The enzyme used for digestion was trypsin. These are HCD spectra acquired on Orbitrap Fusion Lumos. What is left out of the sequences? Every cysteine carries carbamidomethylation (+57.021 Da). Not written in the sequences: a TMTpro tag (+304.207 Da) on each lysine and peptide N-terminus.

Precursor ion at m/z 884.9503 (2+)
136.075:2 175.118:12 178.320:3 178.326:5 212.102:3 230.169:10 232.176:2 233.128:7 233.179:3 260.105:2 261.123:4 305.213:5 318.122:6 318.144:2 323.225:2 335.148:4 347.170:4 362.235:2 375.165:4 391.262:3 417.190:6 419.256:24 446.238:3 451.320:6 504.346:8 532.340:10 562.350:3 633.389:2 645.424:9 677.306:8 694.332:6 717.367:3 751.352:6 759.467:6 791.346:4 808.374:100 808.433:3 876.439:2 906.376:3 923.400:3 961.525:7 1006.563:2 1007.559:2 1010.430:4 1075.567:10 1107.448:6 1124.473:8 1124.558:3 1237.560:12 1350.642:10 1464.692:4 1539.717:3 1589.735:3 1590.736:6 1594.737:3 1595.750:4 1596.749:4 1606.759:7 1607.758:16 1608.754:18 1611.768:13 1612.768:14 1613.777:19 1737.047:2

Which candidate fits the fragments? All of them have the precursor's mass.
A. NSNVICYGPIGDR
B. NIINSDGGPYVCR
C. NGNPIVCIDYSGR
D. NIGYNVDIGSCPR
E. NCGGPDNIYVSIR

NIINSDGGPYVCR (B). The counts of b and y ions that match are 4 for A, 16 for B, 3 for C, 5 for D and 3 for E.

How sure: 99%
Marked peaks: 175.118 (y1+), 335.148 (y2+), 694.332 (y5+), 751.352 (y6+), 808.374 (y7+), 923.400 (y8+), 1010.430 (y9+), 1124.473 (y10+), 1237.560 (y11+), 1350.642 (y12+), 419.256 (b1+), 532.340 (b2+), 645.424 (b3+), 759.467 (b4+), 961.525 (b6+), 1075.567 (b8+), 318.122 (y2-NH3+), 417.190 (y3-NH3+), 677.306 (y5-NH3+), 791.346 (y7-NH3+), 906.376 (y8-NH3+), 1107.448 (y10-NH3+), 391.262 (a1+), 504.346 (a2+), 876.439 (parent-NH3++), 212.102 (int. GGP), 233.128 (int. PY-CO), 260.105 (int. VC), 261.123 (int. PY), 318.144 (int. GPY), 375.165 (int. GGPY), 136.075 (immonium Y), 305.213 (whole tag)